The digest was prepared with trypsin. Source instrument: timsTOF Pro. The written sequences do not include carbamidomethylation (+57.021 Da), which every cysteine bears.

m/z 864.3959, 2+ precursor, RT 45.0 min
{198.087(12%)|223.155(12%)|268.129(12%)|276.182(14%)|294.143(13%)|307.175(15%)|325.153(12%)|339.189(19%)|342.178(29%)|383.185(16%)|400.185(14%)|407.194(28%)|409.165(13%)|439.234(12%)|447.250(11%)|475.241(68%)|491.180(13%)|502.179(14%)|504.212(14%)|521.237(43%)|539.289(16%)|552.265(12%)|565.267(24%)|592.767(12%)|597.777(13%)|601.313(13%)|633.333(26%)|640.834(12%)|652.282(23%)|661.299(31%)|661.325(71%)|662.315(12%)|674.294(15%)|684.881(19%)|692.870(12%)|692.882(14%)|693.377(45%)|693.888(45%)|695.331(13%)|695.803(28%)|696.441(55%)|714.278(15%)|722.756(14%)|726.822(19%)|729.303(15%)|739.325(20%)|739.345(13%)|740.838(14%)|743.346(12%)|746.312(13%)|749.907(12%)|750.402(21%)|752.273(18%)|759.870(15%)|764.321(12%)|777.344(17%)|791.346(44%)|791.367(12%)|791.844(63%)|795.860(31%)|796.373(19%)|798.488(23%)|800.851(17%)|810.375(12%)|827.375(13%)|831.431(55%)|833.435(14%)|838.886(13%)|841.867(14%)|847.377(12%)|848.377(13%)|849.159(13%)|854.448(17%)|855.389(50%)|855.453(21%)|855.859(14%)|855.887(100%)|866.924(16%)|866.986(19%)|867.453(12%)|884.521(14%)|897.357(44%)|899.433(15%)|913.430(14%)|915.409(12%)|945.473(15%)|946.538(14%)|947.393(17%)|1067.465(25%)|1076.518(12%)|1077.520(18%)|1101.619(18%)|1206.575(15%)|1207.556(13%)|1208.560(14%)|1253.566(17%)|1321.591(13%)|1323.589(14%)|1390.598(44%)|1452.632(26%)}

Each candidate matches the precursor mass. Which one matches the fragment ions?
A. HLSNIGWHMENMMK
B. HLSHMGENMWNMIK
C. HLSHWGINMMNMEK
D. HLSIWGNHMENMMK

Select C (HLSHWGINMMNMEK). Matched ions (b and y): 8 for A, 7 for B, 21 for C and 8 for D.

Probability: 99%
Identified fragments: 223.155 -> a2 | 407.194 -> y3 | 447.250 -> a4 | 475.241 -> b4 | 504.212 -> y4-NH3 | 521.237 -> y4 | 652.282 -> y5 | 661.299 -> b11++ | 661.325 -> b5 | 695.803 -> y11++ | 726.822 -> b12++ | 739.325 -> y12++ | 791.346 -> b13++ | 791.844 -> b13++ M+1 | 795.860 -> y13++ | 831.431 -> b7 | 855.389 -> precursor-H2O++ | 855.887 -> precursor-NH3++ | 897.357 -> y7 | 945.473 -> b8 | 1067.465 -> y9 | 1076.518 -> b9 | 1207.556 -> b10 | 1208.560 -> b10 M+1 | 1253.566 -> y10 | 1321.591 -> b11 | 1390.598 -> y11 | 1452.632 -> b12